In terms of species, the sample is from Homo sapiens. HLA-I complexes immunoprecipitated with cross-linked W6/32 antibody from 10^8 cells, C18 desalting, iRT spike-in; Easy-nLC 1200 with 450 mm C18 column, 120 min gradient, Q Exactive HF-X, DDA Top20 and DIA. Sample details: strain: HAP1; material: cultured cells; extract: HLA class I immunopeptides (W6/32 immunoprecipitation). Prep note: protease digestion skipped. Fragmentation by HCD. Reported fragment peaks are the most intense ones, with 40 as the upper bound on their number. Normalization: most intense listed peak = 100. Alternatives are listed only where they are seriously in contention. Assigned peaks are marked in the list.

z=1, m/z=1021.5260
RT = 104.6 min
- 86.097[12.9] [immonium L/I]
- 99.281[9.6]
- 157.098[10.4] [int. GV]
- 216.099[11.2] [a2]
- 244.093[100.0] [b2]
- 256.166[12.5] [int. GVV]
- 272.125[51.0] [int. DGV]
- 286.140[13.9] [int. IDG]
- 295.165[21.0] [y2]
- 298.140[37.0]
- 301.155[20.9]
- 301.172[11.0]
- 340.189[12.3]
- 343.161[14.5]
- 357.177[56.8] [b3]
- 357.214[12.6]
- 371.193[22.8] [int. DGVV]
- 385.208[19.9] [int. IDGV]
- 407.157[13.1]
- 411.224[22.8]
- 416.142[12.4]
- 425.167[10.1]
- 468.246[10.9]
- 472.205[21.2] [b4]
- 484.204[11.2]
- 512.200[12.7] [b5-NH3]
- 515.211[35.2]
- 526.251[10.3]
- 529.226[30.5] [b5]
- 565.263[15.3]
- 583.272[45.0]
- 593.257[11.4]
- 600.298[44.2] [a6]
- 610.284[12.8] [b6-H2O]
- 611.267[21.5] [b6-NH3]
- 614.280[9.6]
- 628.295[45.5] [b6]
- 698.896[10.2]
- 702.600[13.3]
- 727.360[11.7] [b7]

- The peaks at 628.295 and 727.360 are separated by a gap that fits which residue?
  The gap comes to 99.065. The residue that fits is valine (V), residue mass 99.068.

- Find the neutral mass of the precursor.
  Result 1020.519 Da; calc: (m/z − 1.00728) × 1.

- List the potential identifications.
  NEIDGVVYL 99%